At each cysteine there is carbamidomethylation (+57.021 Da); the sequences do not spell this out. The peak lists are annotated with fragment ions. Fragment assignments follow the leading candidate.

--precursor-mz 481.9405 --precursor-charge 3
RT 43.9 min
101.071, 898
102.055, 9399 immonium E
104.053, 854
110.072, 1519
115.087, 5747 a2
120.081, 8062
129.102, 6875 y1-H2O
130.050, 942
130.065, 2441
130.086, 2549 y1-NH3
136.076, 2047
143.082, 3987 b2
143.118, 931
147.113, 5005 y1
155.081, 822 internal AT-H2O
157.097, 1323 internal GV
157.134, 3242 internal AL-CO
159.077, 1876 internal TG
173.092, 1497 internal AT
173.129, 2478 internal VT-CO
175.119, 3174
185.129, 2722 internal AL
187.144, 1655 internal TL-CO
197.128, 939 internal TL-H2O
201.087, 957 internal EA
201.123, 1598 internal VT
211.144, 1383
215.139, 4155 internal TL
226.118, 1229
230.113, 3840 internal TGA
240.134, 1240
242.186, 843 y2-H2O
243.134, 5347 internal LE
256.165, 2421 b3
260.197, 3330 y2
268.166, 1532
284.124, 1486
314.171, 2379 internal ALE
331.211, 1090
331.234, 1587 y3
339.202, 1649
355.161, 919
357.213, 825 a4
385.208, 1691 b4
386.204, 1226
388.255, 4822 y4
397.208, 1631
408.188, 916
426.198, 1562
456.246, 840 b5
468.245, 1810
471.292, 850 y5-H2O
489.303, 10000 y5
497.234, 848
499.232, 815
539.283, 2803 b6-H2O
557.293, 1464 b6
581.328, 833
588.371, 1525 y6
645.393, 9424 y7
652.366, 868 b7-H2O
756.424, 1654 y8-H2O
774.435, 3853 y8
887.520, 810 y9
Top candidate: AALEATLEGVTGALK
Certainty: high, 99%
PTMs: none; Molecular formula: C63H110N16O22; Monoisotopic mass: 1442.7981 Da; Error: +1.1 ppm; Cleavages seen: 13 of 14; Protein: DNA-binding protein HU-alpha (hupA, B6ENB2); Taxon: Aliivibrio salmonicida

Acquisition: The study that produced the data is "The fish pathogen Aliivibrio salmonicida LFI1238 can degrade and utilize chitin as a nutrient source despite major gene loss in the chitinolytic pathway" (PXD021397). Species of origin: Aliivibrio salmonicida LFI1238. Conditions of this sample: strain: LFI1238; medium: minimal medium with 1% beta-chitin as sole carbon source; time: mid-exponential phase. Proteins were digested with trypsin. Instrument: Q Exactive, HCD.